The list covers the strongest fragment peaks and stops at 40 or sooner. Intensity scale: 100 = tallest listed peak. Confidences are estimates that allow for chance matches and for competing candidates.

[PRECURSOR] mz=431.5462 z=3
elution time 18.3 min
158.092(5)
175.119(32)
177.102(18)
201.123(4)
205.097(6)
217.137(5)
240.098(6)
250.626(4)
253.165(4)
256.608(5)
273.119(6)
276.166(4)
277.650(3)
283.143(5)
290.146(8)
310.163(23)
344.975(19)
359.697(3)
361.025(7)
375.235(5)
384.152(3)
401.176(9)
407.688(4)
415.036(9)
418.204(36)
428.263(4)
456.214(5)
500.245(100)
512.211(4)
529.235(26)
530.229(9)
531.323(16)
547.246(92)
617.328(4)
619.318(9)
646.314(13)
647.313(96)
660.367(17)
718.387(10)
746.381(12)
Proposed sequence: LRDDFVEQDR, 0.99
Chemical formula: C54H85N17O20
Monoisotopic mass: 1291.6157 Da
Precursor mass error: +0.8 ppm
Backbone bonds with an ion: 6 of 9
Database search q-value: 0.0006
Neutral mass: 1291.617 Da
Cleavage: one end was not made by the enzyme
Residues whose order the peaks leave open: L1-D4
Assignments: 158.092 y1-NH3, 175.119 y1, 250.626 b4++, 253.165 b2-NH3, 273.119 y2-NH3, 290.146 y2, 401.176 y3-NH3, 418.204 y3, 500.245 b4, 529.235 y4-H2O, 547.246 y4, 619.318 a5, 646.314 y5, 647.313 b5, 718.387 a6, 746.381 b6

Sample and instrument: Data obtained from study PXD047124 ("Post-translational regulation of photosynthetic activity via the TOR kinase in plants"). Derived from Nicotiana benthamiana. Sample details: material: leaf; treatment: biotin labelling; time: 2 h; extract: streptavidin enrichment of biotinylated proteins. Digested with trypsin. Instrument: Q Exactive (fragmentation by HCD).